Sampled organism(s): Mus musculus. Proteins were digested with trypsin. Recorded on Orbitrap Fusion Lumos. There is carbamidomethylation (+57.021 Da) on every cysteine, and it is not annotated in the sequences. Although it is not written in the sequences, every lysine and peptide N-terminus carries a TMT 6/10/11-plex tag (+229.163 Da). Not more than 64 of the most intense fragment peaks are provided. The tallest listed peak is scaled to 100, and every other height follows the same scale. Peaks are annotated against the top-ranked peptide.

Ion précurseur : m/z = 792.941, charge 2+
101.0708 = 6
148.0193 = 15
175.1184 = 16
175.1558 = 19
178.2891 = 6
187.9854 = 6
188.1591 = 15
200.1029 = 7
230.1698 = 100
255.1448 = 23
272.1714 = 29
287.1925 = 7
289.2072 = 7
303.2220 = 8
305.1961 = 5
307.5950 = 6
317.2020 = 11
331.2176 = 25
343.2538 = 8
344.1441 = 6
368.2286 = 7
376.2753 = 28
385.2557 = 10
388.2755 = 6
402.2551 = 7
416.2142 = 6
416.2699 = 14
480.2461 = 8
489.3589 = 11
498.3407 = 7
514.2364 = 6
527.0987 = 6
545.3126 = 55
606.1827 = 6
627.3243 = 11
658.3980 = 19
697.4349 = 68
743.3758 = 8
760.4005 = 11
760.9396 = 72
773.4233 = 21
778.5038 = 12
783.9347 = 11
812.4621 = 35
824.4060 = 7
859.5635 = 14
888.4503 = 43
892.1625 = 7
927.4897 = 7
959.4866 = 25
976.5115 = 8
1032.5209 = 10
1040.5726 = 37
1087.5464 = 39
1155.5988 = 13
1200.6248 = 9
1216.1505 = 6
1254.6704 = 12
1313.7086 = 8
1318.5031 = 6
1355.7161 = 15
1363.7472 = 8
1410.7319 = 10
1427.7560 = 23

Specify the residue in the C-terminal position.
Arginine, i.e. R.

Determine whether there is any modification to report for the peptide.
No, none to report.

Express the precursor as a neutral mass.
M = (m/z − 1.00728) × 2 = 1583.867 Da.

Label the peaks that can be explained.
| m/z | ion |
|---|---|
| 175.1184 | y1+ |
| 272.1714 | y2+ |
| 385.2557 | y3+ |
| 498.3407 | y4+ |
| 697.4349 | y6+ |
| 812.4621 | y7+ |
| 927.4897 | y8+ |
| 1040.5726 | y9+ |
| 1155.5988 | y10+ |
| 1254.6704 | y11+ |
| 331.2176 | b1+ |
| 545.3126 | b3+ |
| 658.3980 | b4+ |
| 773.4233 | b5+ |
| 888.4503 | b6+ |
| 959.4866 | b7+ |
| 1087.5464 | b8+ |
| 1200.6248 | b9+ |
| 1313.7086 | b10+ |
| 255.1448 | y2-NH3+ |
| 368.2286 | y3-NH3+ |
| 303.2220 | a1+ |
| 783.9347 | precursor-H2O++ |
| 200.1029 | int(AQ) |
| 344.1441 | int(DID) |
| 101.0708 | imm Q |
| 230.1698 | intact tag |

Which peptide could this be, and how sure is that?
#1 TVDIDDAQILPR, 99%